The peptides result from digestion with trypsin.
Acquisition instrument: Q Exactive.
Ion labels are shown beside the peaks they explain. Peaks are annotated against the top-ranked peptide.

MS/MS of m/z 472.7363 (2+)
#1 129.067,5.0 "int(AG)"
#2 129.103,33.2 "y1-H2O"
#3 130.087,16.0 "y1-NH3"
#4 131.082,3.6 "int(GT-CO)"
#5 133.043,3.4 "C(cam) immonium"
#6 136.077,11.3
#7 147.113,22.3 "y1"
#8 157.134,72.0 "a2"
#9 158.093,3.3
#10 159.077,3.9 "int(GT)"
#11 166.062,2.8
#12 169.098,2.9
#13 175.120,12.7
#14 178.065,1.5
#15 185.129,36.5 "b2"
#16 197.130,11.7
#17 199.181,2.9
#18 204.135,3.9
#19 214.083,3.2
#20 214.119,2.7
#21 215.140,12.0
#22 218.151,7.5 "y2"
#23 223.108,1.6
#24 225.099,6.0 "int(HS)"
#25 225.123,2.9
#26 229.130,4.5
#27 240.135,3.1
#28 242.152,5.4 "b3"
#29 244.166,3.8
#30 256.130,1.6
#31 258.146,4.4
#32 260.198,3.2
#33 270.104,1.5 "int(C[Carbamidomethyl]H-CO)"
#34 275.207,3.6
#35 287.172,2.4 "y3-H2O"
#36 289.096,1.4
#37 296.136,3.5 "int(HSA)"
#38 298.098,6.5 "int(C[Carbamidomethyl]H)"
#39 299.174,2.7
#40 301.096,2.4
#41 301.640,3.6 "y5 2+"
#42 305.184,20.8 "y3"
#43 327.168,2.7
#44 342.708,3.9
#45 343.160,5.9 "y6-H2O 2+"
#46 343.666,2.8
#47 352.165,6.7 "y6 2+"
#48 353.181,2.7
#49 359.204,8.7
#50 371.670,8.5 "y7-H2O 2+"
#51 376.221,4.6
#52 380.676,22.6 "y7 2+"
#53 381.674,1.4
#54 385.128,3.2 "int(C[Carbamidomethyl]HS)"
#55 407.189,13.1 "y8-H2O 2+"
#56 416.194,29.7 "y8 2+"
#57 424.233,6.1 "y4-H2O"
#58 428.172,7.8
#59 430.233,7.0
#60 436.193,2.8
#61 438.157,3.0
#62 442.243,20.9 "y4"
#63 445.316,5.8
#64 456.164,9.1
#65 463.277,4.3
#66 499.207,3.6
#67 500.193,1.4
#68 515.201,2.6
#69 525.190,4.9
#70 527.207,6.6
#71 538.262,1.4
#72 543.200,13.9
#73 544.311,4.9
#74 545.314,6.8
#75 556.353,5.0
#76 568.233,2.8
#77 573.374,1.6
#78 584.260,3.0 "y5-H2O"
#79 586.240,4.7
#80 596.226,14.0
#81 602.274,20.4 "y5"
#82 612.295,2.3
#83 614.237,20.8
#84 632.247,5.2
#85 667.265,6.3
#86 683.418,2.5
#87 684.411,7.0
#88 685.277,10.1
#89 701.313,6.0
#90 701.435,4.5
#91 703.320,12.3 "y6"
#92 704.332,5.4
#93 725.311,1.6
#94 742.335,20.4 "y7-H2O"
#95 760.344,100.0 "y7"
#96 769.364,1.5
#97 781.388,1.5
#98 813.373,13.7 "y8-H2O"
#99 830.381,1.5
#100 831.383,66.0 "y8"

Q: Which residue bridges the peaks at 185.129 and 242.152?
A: The gap equals 57.023 and corresponds to glycine (G), which has a residue mass of 57.021.

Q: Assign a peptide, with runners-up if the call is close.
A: LAGTC[Carbamidomethyl]HSAK
Confidence: secure